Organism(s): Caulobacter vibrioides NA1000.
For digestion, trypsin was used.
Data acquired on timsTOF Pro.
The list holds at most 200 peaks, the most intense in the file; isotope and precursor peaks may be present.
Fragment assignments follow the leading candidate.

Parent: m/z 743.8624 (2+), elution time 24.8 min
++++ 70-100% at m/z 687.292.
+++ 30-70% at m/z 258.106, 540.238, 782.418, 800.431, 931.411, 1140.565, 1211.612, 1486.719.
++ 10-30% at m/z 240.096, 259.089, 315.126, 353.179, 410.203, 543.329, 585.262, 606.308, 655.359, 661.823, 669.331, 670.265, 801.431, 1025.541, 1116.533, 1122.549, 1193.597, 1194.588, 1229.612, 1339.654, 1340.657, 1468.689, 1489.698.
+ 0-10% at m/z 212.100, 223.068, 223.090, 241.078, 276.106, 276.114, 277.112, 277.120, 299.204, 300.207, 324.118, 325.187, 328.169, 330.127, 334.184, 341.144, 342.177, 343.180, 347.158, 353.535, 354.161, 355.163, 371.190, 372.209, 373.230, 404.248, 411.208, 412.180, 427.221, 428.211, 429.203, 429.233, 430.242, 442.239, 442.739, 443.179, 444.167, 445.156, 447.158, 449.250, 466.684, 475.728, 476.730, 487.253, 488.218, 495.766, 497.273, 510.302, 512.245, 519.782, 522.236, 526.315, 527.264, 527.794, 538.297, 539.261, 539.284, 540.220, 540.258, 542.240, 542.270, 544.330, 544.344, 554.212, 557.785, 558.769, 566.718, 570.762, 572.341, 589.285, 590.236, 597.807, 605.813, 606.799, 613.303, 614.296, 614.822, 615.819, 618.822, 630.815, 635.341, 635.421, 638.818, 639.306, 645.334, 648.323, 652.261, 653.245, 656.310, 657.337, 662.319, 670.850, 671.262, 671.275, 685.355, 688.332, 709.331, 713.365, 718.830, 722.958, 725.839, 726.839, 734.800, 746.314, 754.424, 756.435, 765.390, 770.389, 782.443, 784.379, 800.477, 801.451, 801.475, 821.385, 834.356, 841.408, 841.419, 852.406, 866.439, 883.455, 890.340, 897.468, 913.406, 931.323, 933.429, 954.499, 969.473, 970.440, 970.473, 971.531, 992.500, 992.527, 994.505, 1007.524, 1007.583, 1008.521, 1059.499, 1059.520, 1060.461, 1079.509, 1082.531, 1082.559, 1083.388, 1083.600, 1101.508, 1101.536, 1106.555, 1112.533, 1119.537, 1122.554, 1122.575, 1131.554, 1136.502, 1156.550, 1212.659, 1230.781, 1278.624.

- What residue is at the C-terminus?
  E, that is, glutamate.

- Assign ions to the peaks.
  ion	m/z
b2-18	240.096
b2-17	241.078
b2	258.106
y2-17	259.089
y2	276.114
QDA internal	315.126
y3-17	330.127
PQD internal	341.144
PFP internal	342.177
y3	347.158
b3-18	353.179
b3-17	354.161
b3	371.190
b4-18	410.203
PQDA internal	412.180
b4	428.211
GKPF internal	430.242
y4-18	444.167
y4-17	445.156
b8^2	449.250
b5-18	538.297
b5-17	539.284
PQDAQ internal	540.238
y10^2	558.769
PFPQD internal	585.262
y5	590.236
b11^2	606.308
y11-17^2	606.799
b6-18	635.341
b12-17^2	661.823
b12-17^2 iso1	662.319
y6-17	670.265
y6	687.292
b7-18	782.418
b7	800.431
b7 iso1	801.431
y7	834.356
b8	897.468
y8-18	913.406
y8	931.411
b9-18	1007.524
b9-18 iso1	1008.521
b9	1025.541
y9	1059.520
y10	1116.533
b10-18	1122.549
b10	1140.565
b11-18	1193.597
b11	1211.612
y11	1229.612
b12	1339.654
b12 iso1	1340.657
precursor	1486.719

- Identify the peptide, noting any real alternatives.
  EQLGKPFPQDAQE [very strong, 99%]

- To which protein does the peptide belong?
  Pyruvate, phosphate dikinase (CCNA_01538, A0A0H3C7L8), residues 200 to 212.

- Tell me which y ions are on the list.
  y2, y3, y5, y6, y7, y8, y9, y10 and y11.

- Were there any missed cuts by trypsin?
  None.

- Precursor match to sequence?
  We calculate m/z 743.8623, so the error is +0.2 ppm.